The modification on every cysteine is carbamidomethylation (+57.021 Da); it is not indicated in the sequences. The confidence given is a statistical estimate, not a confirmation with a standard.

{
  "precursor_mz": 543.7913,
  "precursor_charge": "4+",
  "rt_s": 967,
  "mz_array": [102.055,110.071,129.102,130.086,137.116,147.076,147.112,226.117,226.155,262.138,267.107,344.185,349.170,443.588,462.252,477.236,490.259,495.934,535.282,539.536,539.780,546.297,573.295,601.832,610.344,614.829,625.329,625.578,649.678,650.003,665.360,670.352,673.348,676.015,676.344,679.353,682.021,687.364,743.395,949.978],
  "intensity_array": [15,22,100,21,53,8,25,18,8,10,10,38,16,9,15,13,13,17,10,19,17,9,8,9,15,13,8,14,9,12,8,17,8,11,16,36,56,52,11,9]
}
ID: KPTEKKDRVHHEPQLSDK
Certainty: very high
Modified residues: none
Precursor error: -4.0 ppm
Explained intensity: 68%
Cleavages seen: 9 of 17
Protein's organism: Homo sapiens
Neutral mass: 2171.136 Da
Identified fragments: 147.112 y1 | 262.138 y2 | 349.170 y3 | 462.252 y4 | 687.364 y6 | 344.185 y6^2 | 477.236 y8^2 | 673.348 y11^2 | 682.021 y17^3 | 226.155 b2 | 610.344 b10^2 | 743.395 b12^2 | 495.934 b12^3 | 676.015 b17^3 | 129.102 y1-18 | 130.086 y1-17 | 601.832 b10-17^2 | 539.536 precursor-17^4 | 226.117 internal-PQ | 267.107 internal-HE | 102.055 E immonium | 110.071 H immonium | 676.344 b17^3 isotope

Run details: Organism(s): Homo sapiens. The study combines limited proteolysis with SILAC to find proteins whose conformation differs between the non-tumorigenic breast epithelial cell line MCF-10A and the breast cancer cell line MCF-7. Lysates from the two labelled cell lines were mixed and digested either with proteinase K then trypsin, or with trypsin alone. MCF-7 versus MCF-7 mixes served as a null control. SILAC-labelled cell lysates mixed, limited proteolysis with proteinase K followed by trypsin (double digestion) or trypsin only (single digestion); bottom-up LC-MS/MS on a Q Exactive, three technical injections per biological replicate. Fragmentation type: HCD.